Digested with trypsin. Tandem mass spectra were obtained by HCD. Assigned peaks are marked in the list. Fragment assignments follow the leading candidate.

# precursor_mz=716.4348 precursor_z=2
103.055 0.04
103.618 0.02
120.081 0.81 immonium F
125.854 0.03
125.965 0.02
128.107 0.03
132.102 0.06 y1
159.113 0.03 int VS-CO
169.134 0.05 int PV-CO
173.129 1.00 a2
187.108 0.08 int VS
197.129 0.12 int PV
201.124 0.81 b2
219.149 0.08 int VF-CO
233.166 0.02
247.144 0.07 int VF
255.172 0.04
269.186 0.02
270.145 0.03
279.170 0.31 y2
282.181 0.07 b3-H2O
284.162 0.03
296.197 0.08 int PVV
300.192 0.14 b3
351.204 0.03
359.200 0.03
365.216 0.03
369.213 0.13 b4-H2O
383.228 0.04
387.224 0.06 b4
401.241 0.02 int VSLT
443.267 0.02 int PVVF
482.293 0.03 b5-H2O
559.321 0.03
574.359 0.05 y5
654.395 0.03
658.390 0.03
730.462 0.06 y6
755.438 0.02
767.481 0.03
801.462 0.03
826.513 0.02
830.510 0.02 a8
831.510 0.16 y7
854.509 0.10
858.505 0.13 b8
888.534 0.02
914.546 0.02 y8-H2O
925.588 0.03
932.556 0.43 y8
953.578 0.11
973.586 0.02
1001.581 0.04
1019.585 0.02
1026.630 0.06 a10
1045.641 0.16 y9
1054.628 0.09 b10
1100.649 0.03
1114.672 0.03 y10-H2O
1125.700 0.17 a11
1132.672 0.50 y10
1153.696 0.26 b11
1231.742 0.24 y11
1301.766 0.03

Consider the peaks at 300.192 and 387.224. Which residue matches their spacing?
Gap 87.032: serine (S), residue mass 87.032.

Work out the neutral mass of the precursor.
The neutral mass is 1430.855 Da, from (m/z − 1.00728) × 2.

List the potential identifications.
SIVSLTTRPVVFL - secure

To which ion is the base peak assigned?
The m/z 173.129 peak is a2, meaning the first 2 residues (SI), charge 1+, minus CO.